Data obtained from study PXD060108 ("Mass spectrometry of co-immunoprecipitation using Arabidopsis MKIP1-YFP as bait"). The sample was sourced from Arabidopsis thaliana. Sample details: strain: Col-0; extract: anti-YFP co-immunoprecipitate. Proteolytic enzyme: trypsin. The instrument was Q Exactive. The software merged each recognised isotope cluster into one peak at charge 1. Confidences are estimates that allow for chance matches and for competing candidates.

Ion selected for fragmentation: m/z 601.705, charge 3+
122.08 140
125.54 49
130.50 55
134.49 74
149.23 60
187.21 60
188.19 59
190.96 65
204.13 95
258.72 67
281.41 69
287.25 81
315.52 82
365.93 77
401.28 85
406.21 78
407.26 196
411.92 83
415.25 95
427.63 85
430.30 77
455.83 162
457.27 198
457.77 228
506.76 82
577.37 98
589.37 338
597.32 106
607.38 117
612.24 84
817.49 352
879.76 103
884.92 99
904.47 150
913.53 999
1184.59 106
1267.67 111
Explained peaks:
204.13 → y2+
430.30 → y4+
913.53 → y9+
457.27 → y9++
577.37 → b6+
407.26 → internal PPLV
597.32 → internal PSGELI
607.38 → internal PPLVIS
457.77 → y9++ isotope
Rank 1: VAPPLVISLPSGELILGK
Match confidence: about even